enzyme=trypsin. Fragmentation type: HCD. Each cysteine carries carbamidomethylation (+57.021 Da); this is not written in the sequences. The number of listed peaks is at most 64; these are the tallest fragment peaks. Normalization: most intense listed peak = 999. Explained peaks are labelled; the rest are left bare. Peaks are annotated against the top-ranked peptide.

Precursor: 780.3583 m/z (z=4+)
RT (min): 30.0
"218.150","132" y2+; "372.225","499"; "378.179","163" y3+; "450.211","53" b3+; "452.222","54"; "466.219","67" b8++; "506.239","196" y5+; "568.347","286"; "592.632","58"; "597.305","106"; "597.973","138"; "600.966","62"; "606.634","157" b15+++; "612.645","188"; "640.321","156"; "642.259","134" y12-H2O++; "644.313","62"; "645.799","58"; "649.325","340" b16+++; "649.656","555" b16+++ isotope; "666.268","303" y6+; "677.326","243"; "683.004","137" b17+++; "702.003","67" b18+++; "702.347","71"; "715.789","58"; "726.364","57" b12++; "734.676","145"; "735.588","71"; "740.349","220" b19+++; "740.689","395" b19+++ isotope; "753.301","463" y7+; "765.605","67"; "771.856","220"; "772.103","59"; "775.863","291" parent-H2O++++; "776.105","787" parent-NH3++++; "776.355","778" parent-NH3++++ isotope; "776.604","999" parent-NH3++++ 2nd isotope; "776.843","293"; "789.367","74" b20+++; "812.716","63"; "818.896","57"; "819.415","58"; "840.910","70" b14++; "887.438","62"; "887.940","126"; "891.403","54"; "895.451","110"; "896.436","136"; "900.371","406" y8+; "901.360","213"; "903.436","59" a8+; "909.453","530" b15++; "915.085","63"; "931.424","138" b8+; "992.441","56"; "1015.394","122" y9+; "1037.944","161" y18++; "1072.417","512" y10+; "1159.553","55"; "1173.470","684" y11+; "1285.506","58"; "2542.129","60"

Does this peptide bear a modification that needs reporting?
Yes, the peptide bears carbamylation on the N-terminus.

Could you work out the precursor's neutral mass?
3117.404 Da, the result of (m/z minus 1.00728) times 4.

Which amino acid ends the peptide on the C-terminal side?
Lysine (K).

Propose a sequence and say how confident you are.
[+43.0058]-SYRHSGSLINHRQTHQTGDFSCGACAK (prob. 0.99)

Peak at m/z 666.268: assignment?
You are looking at y6+ at m/z 666.268, which corresponds to the last 6 residues (CGACAK), charge 1+.

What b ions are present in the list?
b3, b8, b12, b14, b15, b16, b17, b18, b19 and b20.

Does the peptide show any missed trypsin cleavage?
2, located after R3 and R12.

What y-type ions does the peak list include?
y2, y3, y5, y6, y7, y8, y9, y10, y11 and y18.